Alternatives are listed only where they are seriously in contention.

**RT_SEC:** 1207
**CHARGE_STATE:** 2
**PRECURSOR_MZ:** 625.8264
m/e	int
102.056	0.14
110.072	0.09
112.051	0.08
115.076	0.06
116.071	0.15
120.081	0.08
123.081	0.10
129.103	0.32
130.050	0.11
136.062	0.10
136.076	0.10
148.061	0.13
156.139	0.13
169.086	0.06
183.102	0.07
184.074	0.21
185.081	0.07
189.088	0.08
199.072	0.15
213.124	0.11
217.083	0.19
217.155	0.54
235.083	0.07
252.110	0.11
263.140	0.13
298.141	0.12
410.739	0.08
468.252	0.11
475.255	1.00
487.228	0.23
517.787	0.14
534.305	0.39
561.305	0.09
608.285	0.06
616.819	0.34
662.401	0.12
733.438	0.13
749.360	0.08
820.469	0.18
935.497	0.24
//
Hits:
#1 ESVDSAKPRVY (almost certain, 99%)
PTMs: none
Molecular formula: C54H87N15O19
Precursor mass error: +6.4 ppm
Intensity explained: 41%
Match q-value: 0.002
Taxon: Mus musculus
Observed mass: 1249.638 Da
Order not shown by the fragments: P8-Y11
Matched peaks:
534.305 y_4
662.401 y_5
733.438 y_6
820.469 y_7
410.739 y_7^2
935.497 y_8
468.252 y_8^2
517.787 y_9^2
561.305 y_10^2
217.083 b_2
263.140 y_2-18
199.072 b_2-18
298.141 b_3-18
102.056 a_1
189.088 a_2
616.819 prec-18^2
136.076 imm. Y

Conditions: Sample organism: Mus musculus. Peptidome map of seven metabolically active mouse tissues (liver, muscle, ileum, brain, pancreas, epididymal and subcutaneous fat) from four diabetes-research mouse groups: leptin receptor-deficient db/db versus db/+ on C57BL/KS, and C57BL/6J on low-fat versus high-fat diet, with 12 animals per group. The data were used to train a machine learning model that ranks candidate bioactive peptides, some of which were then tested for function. The sample: material: brain; strain: C57BL/KS; genotype: Lepr db/+; health: lean control; time: age 15 weeks. No protease was used to prepare these peptides. Precursors were fragmented using HCD.